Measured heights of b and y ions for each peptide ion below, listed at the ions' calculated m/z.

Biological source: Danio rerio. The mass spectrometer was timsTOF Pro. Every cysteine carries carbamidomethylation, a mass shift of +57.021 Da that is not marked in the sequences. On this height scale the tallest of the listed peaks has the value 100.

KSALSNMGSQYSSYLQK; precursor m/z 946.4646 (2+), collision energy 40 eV
- 275.171 30 [y2]
- 287.171 64 [b3]
- 388.255 80 [y3]
- 400.255 76 [b4]
- 487.287 27 [b5]
- 551.319 50 [y4]
- 601.330 30 [b6]
- 725.383 33 [y6]
- 732.371 29 [b7]
- 789.392 30 [b8]
- 876.424 13 [b9]
- 888.446 100 [y7]
- 1004.483 14 [b10]
- 1160.558 71 [y10]
- 1167.546 33 [b11]
- 1291.599 16 [y11]
- 1617.758 13 [b15]

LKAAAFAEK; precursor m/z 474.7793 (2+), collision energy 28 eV
- 242.186 36 [b2]
- 276.155 56 [y2]
- 313.223 59 [b3]
- 347.193 100 [y3]
- 455.298 51 [b5]
- 494.261 90 [y4]
- 565.298 83 [y5]
- 602.366 47 [b6]
- 636.335 70 [y6]
- 707.372 90 [y7]
- 802.446 10 [b8]
- 835.467 38 [y8]

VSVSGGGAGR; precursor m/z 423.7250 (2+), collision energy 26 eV
- 360.199 16 [y4]
- 417.220 18 [y5]
- 474.242 48 [y6]
- 544.273 9 [b7]
- 561.274 100 [y7]
- 660.342 22 [y8]
- 747.374 22 [y9]

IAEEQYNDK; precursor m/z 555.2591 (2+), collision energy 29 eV
- 185.128 52 [b2]
- 262.140 47 [y2]
- 314.171 70 [b3]
- 376.183 59 [y3]
- 443.214 8 [b4]
- 539.246 100 [y4]
- 571.272 31 [b5]
- 667.305 44 [y5]
- 734.336 15 [b6]
- 796.347 32 [y6]
- 848.378 28 [b7]
- 925.390 49 [y7]
- 996.427 78 [y8]

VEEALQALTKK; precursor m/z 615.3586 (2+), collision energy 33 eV
- 229.118 23 [b2]
- 275.208 45 [y2]
- 358.161 84 [b3]
- 376.255 72 [y3]
- 429.198 19 [b4]
- 489.340 37 [y4]
- 542.282 23 [b5]
- 560.377 59 [y5]
- 670.341 69 [b6]
- 688.435 100 [y6]
- 741.378 23 [b7]
- 801.519 69 [y7]
- 872.556 69 [y8]
- 1001.599 93 [y9]
- 1130.642 19 [y10]

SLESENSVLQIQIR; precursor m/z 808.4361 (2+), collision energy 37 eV
- 201.123 67 [b2]
- 288.203 53 [y2]
- 330.166 55 [b3]
- 416.262 67 [y3]
- 529.346 100 [y4]
- 657.404 12 [y5]
- 770.488 32 [y6]
- 846.384 32 [b8]
- 869.557 12 [y7]
- 956.589 27 [y8]
- 959.468 27 [b9]
- 1070.632 30 [y9]
- 1286.706 55 [y11]

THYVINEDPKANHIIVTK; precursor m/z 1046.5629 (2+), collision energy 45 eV
- 239.114 57 [b2]
- 460.313 44 [y4]
- 501.246 44 [b4]
- 573.397 9 [y5]
- 614.330 36 [b5]
- 710.456 38 [y6]
- 728.373 17 [b6]
- 824.499 48 [y7]
- 857.415 66 [b7]
- 895.536 42 [y8]
- 972.442 100 [b8]
- 1023.631 34 [y9]
- 1120.684 68 [y10]
- 1235.711 9 [y11]
- 1268.627 10 [b11]
- 1364.753 37 [y12]
- 1478.796 44 [y13]
- 1690.949 10 [y15]

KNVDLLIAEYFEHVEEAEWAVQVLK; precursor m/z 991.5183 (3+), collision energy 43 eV
- 342.208 92 [b6²⁺]
- 359.265 31 [y3]
- 457.241 38 [b4]
- 487.324 16 [y4]
- 570.325 56 [b5]
- 586.819 18 [y10²⁺]
- 657.429 15 [y6]
- 683.409 48 [b6]
- 769.404 74 [y13²⁺]
- 786.906 100 [b13²⁺]
- 836.441 95 [b14²⁺]
- 843.509 16 [y7]
- 867.530 15 [b8]
- 965.483 69 [b16²⁺]
- 1089.031 21 [y18²⁺]
- 1158.563 59 [b19²⁺]
- 1172.631 15 [y10]
- 1202.115 38 [y20²⁺]

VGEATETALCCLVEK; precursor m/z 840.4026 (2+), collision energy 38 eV
- 276.155 10 [y2]
- 286.140 14 [b3]
- 357.177 28 [b4]
- 375.224 4 [y3]
- 458.225 16 [b5]
- 488.308 27 [y4]
- 587.267 27 [b6]
- 648.339 29 [y5]
- 688.315 19 [b7]
- 759.352 38 [b8]
- 808.369 87 [y6]
- 872.436 18 [b9]
- 921.453 60 [y7]
- 992.490 70 [y8]
- 1032.467 13 [b10]
- 1093.538 100 [y9]
- 1192.497 2 [b11]
- 1222.581 36 [y10]
- 1305.581 9 [b12]
- 1323.628 4 [y11]
- 1394.665 5 [y12]
- 1404.650 2 [b13]
- 1523.708 4 [y13]
- 1533.692 6 [b14]

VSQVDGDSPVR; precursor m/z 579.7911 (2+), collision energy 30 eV
- 315.166 53 [b3]
- 371.240 57 [y3]
- 414.235 57 [b4]
- 458.272 48 [y4]
- 573.299 28 [y5]
- 630.321 100 [y6]
- 745.348 26 [y7]
- 844.416 40 [y8]
- 972.474 29 [y9]
- 1059.506 21 [y10]